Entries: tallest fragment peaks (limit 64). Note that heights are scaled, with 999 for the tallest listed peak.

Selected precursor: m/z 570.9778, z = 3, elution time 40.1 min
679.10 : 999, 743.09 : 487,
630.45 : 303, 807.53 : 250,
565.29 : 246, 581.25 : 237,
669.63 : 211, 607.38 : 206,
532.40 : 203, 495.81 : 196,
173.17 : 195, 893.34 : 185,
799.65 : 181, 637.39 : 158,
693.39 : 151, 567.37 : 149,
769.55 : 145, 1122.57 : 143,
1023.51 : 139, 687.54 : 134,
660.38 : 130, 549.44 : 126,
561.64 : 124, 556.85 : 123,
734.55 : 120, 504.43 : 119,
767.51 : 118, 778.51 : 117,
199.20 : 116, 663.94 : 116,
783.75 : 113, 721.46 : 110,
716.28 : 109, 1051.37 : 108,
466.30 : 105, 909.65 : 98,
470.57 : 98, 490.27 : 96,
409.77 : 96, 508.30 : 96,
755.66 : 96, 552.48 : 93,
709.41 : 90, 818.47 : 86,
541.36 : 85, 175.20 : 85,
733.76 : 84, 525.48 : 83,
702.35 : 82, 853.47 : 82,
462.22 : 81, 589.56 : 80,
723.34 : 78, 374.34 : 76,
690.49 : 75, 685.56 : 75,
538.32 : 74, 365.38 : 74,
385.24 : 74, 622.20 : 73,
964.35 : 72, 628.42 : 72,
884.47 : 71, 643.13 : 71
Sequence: LLKPHVEEKEEGFR
Reliability: very strong, 99%
Runners-up: none
Modifications: none
Theoretical neutral mass: 1709.9101 Da
Precursor error: +0.9 ppm
Explained intensity: 36%
Cleavages seen: 9 of 13
Source protein: Microtubule-associated protein 1A isoform X1 (MAP1A, A0ABM5EWX5)
Position in protein: 2934-2947
Order not fixed by the main ion series: E7-K9, E11-F13
Annotation: 175.20 y_1, 199.20 a_2, 495.81 y_12+++, 508.30 y_4, 538.32 b_9++, 565.29 p-H2O+++, 589.56 b_5, 630.45 y_10++, 637.39 y_5, 679.10 y_11++, 743.09 y_12++, 799.65 y_13++, 1023.51 y_8, 1122.57 y_9

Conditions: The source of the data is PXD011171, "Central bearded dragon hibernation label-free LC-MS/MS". Source species: Pogona vitticeps. Proteolysis was carried out with trypsin. Tandem mass spectra were obtained on Orbitrap Fusion Lumos. Fragment m/z values are accurate only to about 0.5.